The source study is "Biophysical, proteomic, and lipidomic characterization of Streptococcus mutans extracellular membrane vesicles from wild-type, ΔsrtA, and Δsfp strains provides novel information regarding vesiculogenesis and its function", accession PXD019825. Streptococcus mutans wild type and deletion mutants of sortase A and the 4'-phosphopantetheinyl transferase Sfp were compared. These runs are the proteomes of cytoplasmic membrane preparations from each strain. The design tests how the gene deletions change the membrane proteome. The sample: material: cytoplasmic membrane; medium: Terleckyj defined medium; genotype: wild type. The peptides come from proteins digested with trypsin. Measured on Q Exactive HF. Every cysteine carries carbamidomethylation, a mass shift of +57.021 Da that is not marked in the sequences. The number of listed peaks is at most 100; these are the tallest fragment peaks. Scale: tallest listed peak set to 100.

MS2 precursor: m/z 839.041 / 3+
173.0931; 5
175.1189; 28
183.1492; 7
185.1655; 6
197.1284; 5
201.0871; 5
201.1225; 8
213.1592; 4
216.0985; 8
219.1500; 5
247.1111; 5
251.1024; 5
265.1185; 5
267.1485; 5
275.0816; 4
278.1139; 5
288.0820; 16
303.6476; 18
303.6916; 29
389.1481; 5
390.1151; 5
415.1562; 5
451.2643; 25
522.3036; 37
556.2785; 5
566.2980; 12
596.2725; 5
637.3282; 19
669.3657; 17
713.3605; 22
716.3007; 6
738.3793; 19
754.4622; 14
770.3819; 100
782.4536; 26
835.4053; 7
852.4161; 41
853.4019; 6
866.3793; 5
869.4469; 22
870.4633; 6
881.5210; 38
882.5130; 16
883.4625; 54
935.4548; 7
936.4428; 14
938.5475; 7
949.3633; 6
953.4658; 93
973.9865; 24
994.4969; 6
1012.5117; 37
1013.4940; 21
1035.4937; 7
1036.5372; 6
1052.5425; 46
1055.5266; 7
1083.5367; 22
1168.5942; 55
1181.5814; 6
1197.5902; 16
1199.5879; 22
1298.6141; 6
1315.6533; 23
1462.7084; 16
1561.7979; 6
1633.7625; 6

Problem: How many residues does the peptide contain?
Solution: The peptide is 21 residues long.

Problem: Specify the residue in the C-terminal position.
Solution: Arginine, i.e. R.

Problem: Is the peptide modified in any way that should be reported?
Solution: No modification to report.

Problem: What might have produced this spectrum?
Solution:
1. EAYNCDITYSTNAEIGFDYLR - confident

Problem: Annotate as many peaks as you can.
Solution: y1 = 175.1189, y3 = 451.2643, y4 = 566.2980, y5 = 713.3605, y6 = 770.3819, y7 = 883.4625, y8 = 1012.5117, y9 = 1083.5367, y10 = 1197.5902, y11 = 1298.6141, b2 = 201.0871, y8-H2O = 994.4969, b8-H2O = 949.3633, a2 = 173.0931, internal CDI = 389.1481